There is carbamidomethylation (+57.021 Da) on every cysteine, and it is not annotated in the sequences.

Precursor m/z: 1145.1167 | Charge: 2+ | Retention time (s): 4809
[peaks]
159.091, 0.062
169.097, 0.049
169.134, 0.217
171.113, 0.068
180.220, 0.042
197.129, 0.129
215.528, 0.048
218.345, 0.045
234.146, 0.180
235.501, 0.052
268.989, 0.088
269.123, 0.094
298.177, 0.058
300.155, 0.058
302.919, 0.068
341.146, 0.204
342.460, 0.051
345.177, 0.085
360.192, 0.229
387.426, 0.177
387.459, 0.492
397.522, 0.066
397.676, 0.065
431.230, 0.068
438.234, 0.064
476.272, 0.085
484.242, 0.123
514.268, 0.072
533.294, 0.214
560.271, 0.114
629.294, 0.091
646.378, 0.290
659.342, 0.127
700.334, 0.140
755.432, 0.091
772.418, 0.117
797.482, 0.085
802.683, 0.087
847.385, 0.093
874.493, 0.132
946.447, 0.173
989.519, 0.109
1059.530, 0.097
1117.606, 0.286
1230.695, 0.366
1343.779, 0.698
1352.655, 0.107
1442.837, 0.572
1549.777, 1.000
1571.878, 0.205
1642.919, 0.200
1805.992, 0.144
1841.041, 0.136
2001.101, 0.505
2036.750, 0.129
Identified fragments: 169.134 -> internal-PV-CO | 171.113 -> internal-LG | 197.129 -> internal-PV | 234.146 -> y2 | 298.177 -> internal-TPV | 300.155 -> internal-AEV | 345.177 -> y3-H2O | 360.192 -> internal-PVY | 431.230 -> internal-PVYA | 476.272 -> y4 | 484.242 -> b5 | 533.294 -> y5 | 560.271 -> internal-PVYAE | 629.294 -> b6-H2O | 646.378 -> y6 | 659.342 -> internal-PVYAEV | 700.334 -> b7-H2O | 847.385 -> b8 | 874.493 -> y8 | 946.447 -> b9 | 989.519 -> y9 | 1059.530 -> b10 | 1117.606 -> y10 | 1230.695 -> y11 | 1343.779 -> y12 | 1442.837 -> y13 | 1571.878 -> y14 | 1642.919 -> y15 | 1805.992 -> y16
Putative IDs:
#1 ADTPVYAEVIIKDVELGIQ[Deamidated]SK, 0.98
Mods: deamidation on Q19
Mass error: +1.6 ppm
Explained intensity: 57%
Bond coverage: 13 of 20
Neutral mass: 2288.219 Da
Order taken from the database: A1-V5, V14-E15, I18-Q19, S20-K21

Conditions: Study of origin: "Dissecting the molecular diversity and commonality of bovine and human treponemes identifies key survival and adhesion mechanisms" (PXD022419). Experimental condition: organism: Treponema phagedenis; material: cell pellet. The proteins were cleaved with trypsin. Spectrometer: Q Exactive.